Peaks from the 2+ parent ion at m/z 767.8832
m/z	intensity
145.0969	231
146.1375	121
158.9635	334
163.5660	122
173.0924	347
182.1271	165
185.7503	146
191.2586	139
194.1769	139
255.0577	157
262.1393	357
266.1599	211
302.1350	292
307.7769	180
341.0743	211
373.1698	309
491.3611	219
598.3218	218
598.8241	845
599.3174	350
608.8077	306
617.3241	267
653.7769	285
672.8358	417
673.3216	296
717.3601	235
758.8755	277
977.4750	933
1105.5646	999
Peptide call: TAEQKDETLKEDK
Conf.: secure, 99%
Mods: none
Mass error: -0.3 ppm
Cleavages seen: 7 of 12
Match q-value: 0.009
Neutral mass: 1533.752 Da
Order not fixed by the main ion series: E7-E11, D12-K13
Fragment matches: [(145.0969, "a2"), (173.0924, "b2"), (262.1393, "y2"), (302.1350, "b3"), (373.1698, "y3-H2O"), (608.8077, "y10-NH3²⁺"), (617.3241, "y10²⁺"), (672.8358, "y11-H2O²⁺"), (673.3216, "b6"), (717.3601, "y12²⁺"), (758.8755, "parent-H2O²⁺"), (977.4750, "y8"), (1105.5646, "y9")]

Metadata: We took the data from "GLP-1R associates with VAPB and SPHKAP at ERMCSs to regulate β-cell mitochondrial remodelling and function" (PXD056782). The sample derives from Rattus norvegicus. Digestion protease: trypsin. The mass spectrometer used was Q Exactive, with HCD as the fragmentation method.